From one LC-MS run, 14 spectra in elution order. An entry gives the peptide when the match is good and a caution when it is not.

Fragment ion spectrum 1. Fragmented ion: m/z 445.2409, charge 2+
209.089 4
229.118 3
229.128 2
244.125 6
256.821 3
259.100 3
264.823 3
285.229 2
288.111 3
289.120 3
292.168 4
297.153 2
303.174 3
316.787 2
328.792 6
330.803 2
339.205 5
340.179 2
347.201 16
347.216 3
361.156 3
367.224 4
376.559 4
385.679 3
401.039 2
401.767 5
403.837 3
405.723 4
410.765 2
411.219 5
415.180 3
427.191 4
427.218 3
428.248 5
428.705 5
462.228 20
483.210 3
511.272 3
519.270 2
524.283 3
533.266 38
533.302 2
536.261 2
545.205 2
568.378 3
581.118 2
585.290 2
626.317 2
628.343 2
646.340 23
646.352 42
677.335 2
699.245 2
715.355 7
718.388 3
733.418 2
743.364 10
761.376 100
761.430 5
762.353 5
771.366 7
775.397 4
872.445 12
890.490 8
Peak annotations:
mz,ion
347.201,y3 +TAR
462.228,y4 +D
533.266,y5 +A
646.352,y6 +L
761.376,y7 +D
244.125,b2 +KD
428.248,b4 +LA
715.355,b7 +DTA
229.128,y2-NH3
628.343,y6-H2O
743.364,y7-H2O
339.205,b3-H2O
340.179,b3-NH3
411.219,b4-NH3
626.317,b6-H2O
229.118,int. DL
415.180,int. DLAD
Best hit: KDLADTAR, 99%
Modified residues: none
Monoisotopic mass: 888.4665 Da
Error: +0.8 ppm
Share of listed intensity explained: 59%
Cleavages seen: 6 of 7
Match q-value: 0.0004

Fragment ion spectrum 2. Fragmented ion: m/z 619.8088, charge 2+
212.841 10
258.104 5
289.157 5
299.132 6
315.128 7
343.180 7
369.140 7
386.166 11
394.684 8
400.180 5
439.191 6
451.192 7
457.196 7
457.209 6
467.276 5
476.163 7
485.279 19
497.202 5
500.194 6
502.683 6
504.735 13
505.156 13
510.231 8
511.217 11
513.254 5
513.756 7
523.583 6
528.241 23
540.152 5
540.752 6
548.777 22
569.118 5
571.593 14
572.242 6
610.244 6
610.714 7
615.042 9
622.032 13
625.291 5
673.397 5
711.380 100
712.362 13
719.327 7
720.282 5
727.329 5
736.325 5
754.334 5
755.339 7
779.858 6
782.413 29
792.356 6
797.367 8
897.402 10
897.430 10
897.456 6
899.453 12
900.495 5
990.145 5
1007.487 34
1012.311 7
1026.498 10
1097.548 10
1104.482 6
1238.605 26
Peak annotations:
mz,ion
289.157,y3 +GGR
485.279,y5 +PV
711.380,y7 +PE
782.413,y8 +A
897.430,y9 +D
513.254,y10²⁺ +Q
548.777,y11²⁺ +A
457.209,b5
528.241,b6 +A
625.291,b7 +P
754.334,b8 +E
1007.487,b11 +PVG
504.735,y10-NH3²⁺
439.191,b5-H2O
510.231,b6-H2O
511.217,b6-NH3
736.325,b8-H2O
1238.605,precursor
315.128,int. AQD
386.166,int. AAQD
Best hit: AAAQDAPEPVGGR, 99%
Modified residues: none
Monoisotopic mass: 1237.6051 Da
Error: -1.7 ppm
Share of listed intensity explained: 52%
Cleavages seen: 9 of 12
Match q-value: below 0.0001

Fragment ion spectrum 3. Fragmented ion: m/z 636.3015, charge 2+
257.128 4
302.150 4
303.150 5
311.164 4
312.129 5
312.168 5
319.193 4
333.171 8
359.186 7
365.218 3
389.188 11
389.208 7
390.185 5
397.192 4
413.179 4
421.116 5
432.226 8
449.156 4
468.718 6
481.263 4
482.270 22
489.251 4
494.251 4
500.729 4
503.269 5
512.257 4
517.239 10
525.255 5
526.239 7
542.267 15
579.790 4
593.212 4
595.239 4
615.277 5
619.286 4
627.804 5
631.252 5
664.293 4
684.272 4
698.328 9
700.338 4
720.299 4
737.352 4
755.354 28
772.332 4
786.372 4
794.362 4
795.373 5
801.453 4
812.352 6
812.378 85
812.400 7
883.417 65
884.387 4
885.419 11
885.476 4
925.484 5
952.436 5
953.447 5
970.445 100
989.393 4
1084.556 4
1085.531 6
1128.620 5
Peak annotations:
mz,ion
319.193,y3 +TAK
482.270,y4 +Y
698.328,y6 +TD
755.354,y7 +G
812.378,y8 +G
883.417,y9 +A
970.445,y10 +S
542.267,y11²⁺ +L
302.150,b3 +GML
389.188,b4 +S
517.239,b6 +AG
737.352,y7-H2O
794.362,y8-H2O
952.436,y10-H2O
772.332,b9-H2O
489.251,a6
953.447,y10-H2O M+1
Best hit: GMLSAGGTDYTAK, 99%
Modified residues: none
Monoisotopic mass: 1270.5864 Da
Error: +1.6 ppm
Share of listed intensity explained: 62%
Cleavages seen: 8 of 12
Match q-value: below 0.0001

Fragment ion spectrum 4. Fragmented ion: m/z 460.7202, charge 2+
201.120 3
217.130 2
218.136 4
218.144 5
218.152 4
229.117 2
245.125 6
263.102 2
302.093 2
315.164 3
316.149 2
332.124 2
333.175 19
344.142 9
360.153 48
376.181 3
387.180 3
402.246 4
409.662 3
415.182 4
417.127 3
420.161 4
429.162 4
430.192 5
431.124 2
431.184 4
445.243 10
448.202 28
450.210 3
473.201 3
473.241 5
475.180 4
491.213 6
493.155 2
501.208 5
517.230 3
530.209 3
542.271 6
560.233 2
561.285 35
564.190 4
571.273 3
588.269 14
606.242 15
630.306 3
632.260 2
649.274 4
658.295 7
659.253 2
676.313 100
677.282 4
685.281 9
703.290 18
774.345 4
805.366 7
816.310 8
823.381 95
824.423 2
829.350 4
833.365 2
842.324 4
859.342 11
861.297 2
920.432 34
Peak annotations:
mz,ion
218.152,y2 +AK
333.175,y3 +D
448.202,y4 +D
561.285,y5 +I
676.313,y6 +D
823.381,y7 +F
245.125,b2 +PF
360.153,b3 +D
473.241,b4 +I
588.269,b5 +D
703.290,b6 +D
201.120,y2-NH3
315.164,y3-H2O
316.149,y3-NH3
430.192,y4-H2O
658.295,y6-H2O
805.366,y7-H2O
685.281,b6-H2O
217.130,a2
445.243,a4
920.432,precursor
229.117,int. DI
263.102,int. FD
344.142,int. DID
415.182,int. IDDA
491.213,int. FDID
Best hit: PFDIDDAK, 99%
Modified residues: none
Monoisotopic mass: 919.4287 Da
Error: -3.1 ppm
Share of listed intensity explained: 76%
Cleavages seen: 6 of 7
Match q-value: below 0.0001

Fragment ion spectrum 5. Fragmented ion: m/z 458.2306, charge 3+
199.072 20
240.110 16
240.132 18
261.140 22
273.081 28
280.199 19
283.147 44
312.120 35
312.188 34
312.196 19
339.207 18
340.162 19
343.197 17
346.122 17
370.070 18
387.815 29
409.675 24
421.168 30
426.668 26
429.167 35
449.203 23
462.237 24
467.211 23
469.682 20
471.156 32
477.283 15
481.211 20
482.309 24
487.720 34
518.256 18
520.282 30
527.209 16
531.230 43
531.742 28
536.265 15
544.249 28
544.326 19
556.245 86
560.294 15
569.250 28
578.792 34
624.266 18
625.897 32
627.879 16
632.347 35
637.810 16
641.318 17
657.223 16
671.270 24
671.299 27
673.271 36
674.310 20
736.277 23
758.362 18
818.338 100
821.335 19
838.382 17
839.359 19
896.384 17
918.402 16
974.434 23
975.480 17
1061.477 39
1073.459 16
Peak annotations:
mz,ion
556.245,y4
671.270,y5 +D
818.338,y6 +F
409.675,y6²⁺
974.434,y8 +GV
487.720,y8²⁺
1061.477,y9 +S
531.230,y9²⁺
Best hit: VVLSGVFDHDRE, 75%

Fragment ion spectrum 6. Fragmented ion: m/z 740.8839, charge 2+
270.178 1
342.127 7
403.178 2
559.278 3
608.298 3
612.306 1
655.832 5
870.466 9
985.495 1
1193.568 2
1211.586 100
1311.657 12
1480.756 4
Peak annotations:
mz,ion
403.178,y4
559.278,y5 +R
870.466,y8 +PTL
985.495,y9 +D
1211.586,y11 +PE
655.832,y12²⁺ +V
270.178,b3 +GIV
1193.568,y11-H2O
1480.756,precursor
342.127,int. PED
Best hit: GIVPEDPTLRPASE, 90%
Modified residues: none
Monoisotopic mass: 1479.7569 Da
Error: -2.5 ppm
Share of listed intensity explained: 89%
Cleavages seen: 6 of 13
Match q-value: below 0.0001

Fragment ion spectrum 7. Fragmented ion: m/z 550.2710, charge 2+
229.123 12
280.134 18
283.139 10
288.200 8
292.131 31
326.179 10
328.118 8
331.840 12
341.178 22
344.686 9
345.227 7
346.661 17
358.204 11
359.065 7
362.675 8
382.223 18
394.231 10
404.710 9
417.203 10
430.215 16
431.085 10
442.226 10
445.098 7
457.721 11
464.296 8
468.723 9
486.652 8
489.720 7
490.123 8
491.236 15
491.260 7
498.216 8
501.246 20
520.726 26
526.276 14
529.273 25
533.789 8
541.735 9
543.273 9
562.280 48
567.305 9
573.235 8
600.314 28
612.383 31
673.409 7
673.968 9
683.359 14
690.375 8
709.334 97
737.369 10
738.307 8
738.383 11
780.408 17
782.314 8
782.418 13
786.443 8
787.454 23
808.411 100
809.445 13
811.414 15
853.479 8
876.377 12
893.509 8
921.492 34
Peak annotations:
mz,ion
292.131,y2 +IC[+57.0215]
491.236,b5
562.280,b6 +A
709.334,b7 +F
808.411,b8 +V
404.710,b8²⁺
921.492,b9 +I
346.661,b7-NH3²⁺
283.139,int. APN
529.273,int. PNAFV
Best hit: AHAPNAFVIC[+57.0215], 98%
Modified residues: carbamidomethylation on C10
Monoisotopic mass: 1098.5280 Da
Error: -0.5 ppm
Share of listed intensity explained: 38%
Cleavages seen: 5 of 9
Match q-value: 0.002

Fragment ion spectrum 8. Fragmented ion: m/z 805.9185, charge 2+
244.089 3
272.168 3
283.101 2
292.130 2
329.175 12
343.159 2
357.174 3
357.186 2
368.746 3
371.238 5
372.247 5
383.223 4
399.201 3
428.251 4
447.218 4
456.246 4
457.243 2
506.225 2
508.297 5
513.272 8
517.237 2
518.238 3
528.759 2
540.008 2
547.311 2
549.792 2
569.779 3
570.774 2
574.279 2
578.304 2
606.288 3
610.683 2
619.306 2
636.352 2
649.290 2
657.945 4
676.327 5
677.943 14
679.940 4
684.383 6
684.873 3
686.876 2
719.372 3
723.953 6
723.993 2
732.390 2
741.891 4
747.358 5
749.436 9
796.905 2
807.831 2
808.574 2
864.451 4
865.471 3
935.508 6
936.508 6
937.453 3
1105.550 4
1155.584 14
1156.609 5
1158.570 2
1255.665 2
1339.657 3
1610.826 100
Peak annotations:
mz,ion
272.168,y2 +PR
371.238,y3 +V
508.297,y4 +H
636.352,y5 +Q
749.436,y6 +L
935.508,y8 +AD
549.792,y9²⁺ +Y
1155.584,y10 +G
578.304,y10²⁺
684.383,y12²⁺ +LV
741.891,y13²⁺ +D
244.089,b3 +AGD
357.174,b4 +L
456.246,b5 +V
513.272,b6 +G
676.327,b7 +Y
747.358,b8 +A
1339.657,b13
569.779,y10-NH3²⁺
428.251,a5
719.372,a8
796.905,precursor-H2O²⁺
1610.826,precursor
292.130,int. GYA
936.508,y8 M+1
Best hit: AGDLVGYADLQHVPR, 99%
Modified residues: none
Monoisotopic mass: 1609.8213 Da
Error: +0.7 ppm
Share of listed intensity explained: 62%
Cleavages seen: 12 of 14
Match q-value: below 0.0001

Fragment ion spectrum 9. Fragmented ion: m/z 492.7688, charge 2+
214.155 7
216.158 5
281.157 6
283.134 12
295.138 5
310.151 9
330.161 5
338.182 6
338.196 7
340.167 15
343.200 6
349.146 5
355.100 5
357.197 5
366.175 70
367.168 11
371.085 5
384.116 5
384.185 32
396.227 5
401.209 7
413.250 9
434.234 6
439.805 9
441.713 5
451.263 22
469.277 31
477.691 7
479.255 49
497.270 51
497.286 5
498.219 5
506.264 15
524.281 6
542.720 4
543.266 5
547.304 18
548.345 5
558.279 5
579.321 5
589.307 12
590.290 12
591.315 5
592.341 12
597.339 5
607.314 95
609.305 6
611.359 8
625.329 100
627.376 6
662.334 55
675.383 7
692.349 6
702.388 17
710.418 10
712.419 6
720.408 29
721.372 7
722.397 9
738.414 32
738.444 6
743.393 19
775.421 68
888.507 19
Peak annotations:
mz,ion
743.393,y7
396.227,b4
524.281,b5 +Q
625.329,b6 +T
738.414,b7 +I
607.314,b6-H2O
720.408,b7-H2O
214.155,a2
710.418,a7
343.200,int. QTI
384.185,int. PGQT
497.270,int. PGQTI
Best hit: QIPGQTILD, 98%
Modified residues: none
Monoisotopic mass: 983.5288 Da
Error: -5.8 ppm
Share of listed intensity explained: 37%
Cleavages seen: 5 of 8
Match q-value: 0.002

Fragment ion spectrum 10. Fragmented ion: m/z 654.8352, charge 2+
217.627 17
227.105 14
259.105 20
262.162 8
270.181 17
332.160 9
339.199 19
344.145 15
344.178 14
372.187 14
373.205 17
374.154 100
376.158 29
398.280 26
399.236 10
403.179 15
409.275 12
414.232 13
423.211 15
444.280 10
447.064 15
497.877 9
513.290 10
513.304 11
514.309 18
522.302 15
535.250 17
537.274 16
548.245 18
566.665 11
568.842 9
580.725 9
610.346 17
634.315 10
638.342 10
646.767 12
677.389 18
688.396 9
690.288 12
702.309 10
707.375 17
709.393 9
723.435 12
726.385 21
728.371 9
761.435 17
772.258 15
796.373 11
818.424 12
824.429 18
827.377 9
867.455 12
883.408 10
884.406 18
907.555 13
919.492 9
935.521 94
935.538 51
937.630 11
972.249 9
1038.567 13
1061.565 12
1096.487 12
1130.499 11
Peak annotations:
mz,ion
374.154,y3 +PEE
796.373,y7
883.408,y8 +S
270.181,b3 +VGI
513.304,b6 +GVS
935.521,b10
707.375,b8-H2O
Best hit: VGIGVSPDPLPEE, 80%

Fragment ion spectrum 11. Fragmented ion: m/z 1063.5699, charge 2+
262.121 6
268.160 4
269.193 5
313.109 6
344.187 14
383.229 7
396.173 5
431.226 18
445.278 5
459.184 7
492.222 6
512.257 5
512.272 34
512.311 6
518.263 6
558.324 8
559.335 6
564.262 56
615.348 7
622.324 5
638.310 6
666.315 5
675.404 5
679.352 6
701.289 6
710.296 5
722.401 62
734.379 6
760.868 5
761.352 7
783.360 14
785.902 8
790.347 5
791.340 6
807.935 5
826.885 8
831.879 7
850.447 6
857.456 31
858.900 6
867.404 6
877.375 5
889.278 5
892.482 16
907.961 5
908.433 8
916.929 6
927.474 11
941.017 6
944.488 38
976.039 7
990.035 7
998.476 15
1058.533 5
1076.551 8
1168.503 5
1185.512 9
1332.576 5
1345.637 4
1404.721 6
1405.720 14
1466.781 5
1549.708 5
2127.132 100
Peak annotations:
mz,ion
344.187,y3 +PVE
512.272,y5 +PA
722.401,y7 +PL
622.324,b7
679.352,b8 +G
1076.551,b13
1404.721,b17
807.935,b19²⁺ +PL
990.035,b23²⁺
1058.533,b13-H2O
Best hit: VAHGGTVGPGGSVSLGAPLPAPVE, 90%
Modified residues: none
Monoisotopic mass: 2125.1168 Da
Error: +4.0 ppm
Share of listed intensity explained: 21%
Cleavages seen: 7 of 23
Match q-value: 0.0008

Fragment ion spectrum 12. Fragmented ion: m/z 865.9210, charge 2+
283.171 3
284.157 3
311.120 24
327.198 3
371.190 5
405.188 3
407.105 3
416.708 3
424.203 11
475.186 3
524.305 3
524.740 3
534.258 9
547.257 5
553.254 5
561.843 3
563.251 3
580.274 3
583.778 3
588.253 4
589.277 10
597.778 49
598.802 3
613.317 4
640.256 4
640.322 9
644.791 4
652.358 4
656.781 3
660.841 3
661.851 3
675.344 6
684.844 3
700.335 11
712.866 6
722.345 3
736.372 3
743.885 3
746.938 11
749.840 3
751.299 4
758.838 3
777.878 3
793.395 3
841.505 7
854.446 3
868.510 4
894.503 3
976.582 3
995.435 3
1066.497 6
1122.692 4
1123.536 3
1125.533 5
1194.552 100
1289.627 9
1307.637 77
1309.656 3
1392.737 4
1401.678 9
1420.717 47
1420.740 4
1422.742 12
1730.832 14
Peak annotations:
mz,ion
311.120,y2 +YE
424.203,y3 +L
416.708,b8²⁺
1066.497,b10 +YA
1123.536,b11 +G
1194.552,b12 +A
597.778,b12²⁺
1307.637,b13 +L
1420.717,b14 +L
777.878,y14-H2O²⁺
700.335,b7-NH3
524.740,b10-H2O²⁺
553.254,b11-H2O²⁺
589.277,b12-NH3²⁺
1289.627,b13-H2O
1730.832,precursor
Best hit: TGRPFTGDYAGALLYE, 80%

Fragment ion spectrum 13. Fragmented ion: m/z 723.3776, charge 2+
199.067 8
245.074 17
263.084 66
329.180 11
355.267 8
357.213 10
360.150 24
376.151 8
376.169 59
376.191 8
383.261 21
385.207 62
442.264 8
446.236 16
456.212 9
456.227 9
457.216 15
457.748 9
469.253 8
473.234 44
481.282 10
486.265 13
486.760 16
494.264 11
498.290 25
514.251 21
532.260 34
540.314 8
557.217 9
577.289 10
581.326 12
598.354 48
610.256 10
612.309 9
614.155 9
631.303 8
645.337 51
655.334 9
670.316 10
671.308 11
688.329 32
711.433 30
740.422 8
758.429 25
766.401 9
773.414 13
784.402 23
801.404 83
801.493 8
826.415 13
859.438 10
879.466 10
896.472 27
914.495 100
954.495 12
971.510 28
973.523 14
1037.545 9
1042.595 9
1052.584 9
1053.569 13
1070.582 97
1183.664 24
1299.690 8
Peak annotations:
mz,ion
263.084,y2 +DE
376.169,y3 +I
532.260,y5 +GV
645.337,y6 +I
758.429,y7 +I
973.523,y9 +SQ
360.150,b4
473.234,b5 +I
688.329,b7 +SQ
801.404,b8 +I
914.495,b9 +I
971.510,b10 +G
1070.582,b11 +V
1183.664,b12 +I
245.074,y2-H2O
514.251,y5-H2O
740.422,y7-H2O
456.212,b5-NH3
670.316,b7-H2O
671.308,b7-NH3
896.472,b9-H2O
954.495,b10-NH3
1052.584,b11-H2O
1053.569,b11-NH3
773.414,a8
329.180,int. QIS
383.261,int. IIGV
385.207,int. GVID
442.264,int. ISQI
Best hit: SSGQISQIIGVIDE, 99%
Modified residues: none
Monoisotopic mass: 1444.7409 Da
Error: -0.2 ppm
Share of listed intensity explained: 68%
Cleavages seen: 8 of 13
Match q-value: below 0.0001

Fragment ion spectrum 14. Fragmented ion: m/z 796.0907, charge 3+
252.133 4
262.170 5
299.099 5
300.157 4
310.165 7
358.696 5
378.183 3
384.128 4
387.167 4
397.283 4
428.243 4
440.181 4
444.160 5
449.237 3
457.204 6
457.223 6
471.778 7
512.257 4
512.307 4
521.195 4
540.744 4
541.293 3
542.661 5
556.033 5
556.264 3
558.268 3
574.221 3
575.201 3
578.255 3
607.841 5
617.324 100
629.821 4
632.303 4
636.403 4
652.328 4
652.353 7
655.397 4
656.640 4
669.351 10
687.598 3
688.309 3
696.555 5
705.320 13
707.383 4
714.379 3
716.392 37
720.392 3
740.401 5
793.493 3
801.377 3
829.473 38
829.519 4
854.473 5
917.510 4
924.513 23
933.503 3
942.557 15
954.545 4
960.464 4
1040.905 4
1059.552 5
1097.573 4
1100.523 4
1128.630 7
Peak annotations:
mz,ion
449.237,y5
617.324,y7 +PA
716.392,y8 +V
358.696,y8²⁺
829.473,y9 +L
942.557,y10 +I
471.778,y10²⁺
1128.630,y12 +DA
457.204,b5
556.264,b6 +V
669.351,b7 +L
740.401,b8 +A
924.513,b10 +LA
300.157,y7-H2O²⁺
440.181,b5-NH3
652.328,b7-NH3
Best hit: AQADAVLALAGNYDAILVPATSGGK, 90%
Modified residues: none
Monoisotopic mass: 2385.2540 Da
Error: -1.6 ppm
Share of listed intensity explained: 57%
Cleavages seen: 11 of 24
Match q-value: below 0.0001

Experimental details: Source species: Caulobacter vibrioides NA1000. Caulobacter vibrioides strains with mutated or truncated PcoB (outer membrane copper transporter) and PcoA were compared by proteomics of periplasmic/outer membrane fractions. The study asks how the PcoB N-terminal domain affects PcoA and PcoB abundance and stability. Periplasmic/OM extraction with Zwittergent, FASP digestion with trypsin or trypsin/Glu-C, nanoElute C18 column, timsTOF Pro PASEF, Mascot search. Conditions of this sample: strain: NA1000; medium: PYE. Proteins were subjected to digestion with trypsin. Instrument used: timsTOF Pro.